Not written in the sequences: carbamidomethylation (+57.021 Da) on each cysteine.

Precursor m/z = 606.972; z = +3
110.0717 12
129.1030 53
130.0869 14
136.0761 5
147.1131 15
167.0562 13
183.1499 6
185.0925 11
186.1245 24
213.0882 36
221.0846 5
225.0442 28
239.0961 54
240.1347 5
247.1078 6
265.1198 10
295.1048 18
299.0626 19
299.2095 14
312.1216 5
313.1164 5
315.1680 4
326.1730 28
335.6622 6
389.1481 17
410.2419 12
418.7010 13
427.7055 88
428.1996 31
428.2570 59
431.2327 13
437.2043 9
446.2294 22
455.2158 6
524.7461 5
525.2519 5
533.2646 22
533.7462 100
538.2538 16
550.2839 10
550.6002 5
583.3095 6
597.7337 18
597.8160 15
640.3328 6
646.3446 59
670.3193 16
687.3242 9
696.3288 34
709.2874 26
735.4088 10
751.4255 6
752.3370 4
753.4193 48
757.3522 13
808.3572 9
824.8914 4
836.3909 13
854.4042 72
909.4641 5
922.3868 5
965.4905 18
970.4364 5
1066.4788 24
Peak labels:
147.1131,y1 +K
446.2294,y4 +PSD
533.2646,y5 +S
670.3193,y6 +H
335.6622,y6++
757.3522,y7 +S
854.4042,y8 +P
427.7055,y8++
1066.4788,y10 +PD
533.7462,y10++
696.3288,y13++ +PLD
824.8914,y15++ +KE
299.2095,b3 +LGK
428.2570,b4 +E
753.4193,b7 +PLD
965.4905,b9 +PD
129.1030,y1-H2O
130.0869,y1-NH3
836.3909,y8-H2O
418.7010,y8-H2O++
524.7461,y10-H2O++
687.3242,y13-H2O++
752.3370,y14-NH3++
410.2419,b4-H2O
735.4088,b7-H2O
185.0925,internal PS
186.1245,internal GK
213.0882,internal DP
315.1680,internal GKE
326.1730,internal PLD
455.2158,internal EPLD
538.2538,internal PLDPD
110.0717,imm H
525.2519,y10-H2O++ iso1
Best match: LGKEPLDPDPSHSPSDK (prob. 99%)
Chemical formula: C78H123N21O29
Taxon: Homo sapiens

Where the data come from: Material from Homo sapiens was analysed. How were the ions fragmented? By HCD.